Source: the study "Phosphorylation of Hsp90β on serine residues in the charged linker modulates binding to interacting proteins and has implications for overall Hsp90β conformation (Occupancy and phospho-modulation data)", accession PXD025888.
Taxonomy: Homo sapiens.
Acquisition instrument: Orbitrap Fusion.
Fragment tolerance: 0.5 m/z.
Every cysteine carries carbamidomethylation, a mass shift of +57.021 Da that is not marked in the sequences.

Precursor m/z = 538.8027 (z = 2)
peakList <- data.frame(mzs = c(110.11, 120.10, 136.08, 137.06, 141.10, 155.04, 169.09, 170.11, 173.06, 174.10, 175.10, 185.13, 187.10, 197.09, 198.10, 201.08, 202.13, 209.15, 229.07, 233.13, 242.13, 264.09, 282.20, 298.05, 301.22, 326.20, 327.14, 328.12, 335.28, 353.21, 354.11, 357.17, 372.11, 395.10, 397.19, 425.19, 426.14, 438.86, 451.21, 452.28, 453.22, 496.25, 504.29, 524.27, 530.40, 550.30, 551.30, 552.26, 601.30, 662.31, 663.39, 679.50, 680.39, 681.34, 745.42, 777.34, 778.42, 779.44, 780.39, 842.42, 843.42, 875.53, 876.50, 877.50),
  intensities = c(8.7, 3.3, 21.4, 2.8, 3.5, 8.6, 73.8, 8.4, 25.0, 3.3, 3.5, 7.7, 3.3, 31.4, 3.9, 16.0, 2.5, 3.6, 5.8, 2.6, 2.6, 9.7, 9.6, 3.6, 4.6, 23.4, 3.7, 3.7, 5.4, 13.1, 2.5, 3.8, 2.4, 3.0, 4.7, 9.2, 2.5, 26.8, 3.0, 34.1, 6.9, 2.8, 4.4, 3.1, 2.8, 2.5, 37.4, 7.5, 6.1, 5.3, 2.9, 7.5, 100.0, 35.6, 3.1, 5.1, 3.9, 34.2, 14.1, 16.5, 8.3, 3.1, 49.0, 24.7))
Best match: AEPVEVVAPR[+10.0083], probability 99%
Modifications: a heavy SILAC label on R10
Mass error: +0.7 ppm
Intensity explained: 60%
Taxon: Homo sapiens
Precursor neutral mass: 1075.591 Da
Ion assignments: a2 at 173.06, y1 at 185.13, b2 at 201.08, y2-H2O at 264.09, y2 at 282.20, b3 at 298.05, y3-H2O at 335.28, y3 at 353.21, y3 isotope at 354.11, b4 at 397.19, y8 2+ at 438.86, y4 at 452.28, y4 isotope at 453.22, y5 at 551.30, y5 isotope at 552.26, y6-H2O at 662.31, y6 at 680.39, y6 isotope at 681.34, b8-H2O at 777.34, y7 at 779.44, y7 isotope at 780.39, y8 at 876.50, y8 isotope at 877.50